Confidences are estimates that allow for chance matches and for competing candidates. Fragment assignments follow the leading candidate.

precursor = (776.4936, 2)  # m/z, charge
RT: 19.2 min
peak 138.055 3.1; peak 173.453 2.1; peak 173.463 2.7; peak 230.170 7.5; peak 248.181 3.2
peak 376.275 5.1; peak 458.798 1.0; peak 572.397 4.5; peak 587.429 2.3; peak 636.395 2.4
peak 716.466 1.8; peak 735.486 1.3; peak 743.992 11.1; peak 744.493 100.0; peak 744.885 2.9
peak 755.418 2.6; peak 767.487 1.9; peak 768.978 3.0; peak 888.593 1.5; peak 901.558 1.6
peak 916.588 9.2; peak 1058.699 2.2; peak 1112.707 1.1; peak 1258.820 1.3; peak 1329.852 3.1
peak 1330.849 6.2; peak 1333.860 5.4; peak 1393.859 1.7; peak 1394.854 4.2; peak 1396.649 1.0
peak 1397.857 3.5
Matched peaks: 376.275: y1 +K[TMT6plex] | 636.395: y3 +M[Oxidation]I | 587.429: b1 +[TMT6plex]-K[TMT6plex] | 916.588: b4 +TLD | 458.798: b4^2+ | 572.397: y3-CH4SO | 901.558: y6-CH4SO | 1112.707: b6-CH4SO | 888.593: a4 | 744.493: parent-CH4SO^2+ | 767.487: parent-H2O^2+ | 230.170: whole tag
Hits:
#1 [TMT6plex]-K[TMT6plex]TLDM[Oxidation]IK[TMT6plex] 0.90
PTMs: a TMT 6/10/11-plex tag on the N-terminus, a TMT 6/10/11-plex tag on K1, oxidation on M5 and a TMT 6/10/11-plex tag on K7; Molecular formula: C61[13C]12H129N12[15N]3O18S; Calculated mass: 1550.9674 Da; Intensity explained: 69%; Cleavages seen: 3 of 6; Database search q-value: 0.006; Neutral mass: 1550.973 Da; Order taken from the database: T2-D4, M5-I6

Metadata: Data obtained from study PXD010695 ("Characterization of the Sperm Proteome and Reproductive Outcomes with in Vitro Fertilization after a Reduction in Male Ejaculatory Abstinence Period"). The specimen is from Homo sapiens. Experimental condition: material: sperm from semen; clinical group: normal. Proteins were digested with trypsin. Peptides were fragmented with HCD and the spectra were recorded on Orbitrap Fusion.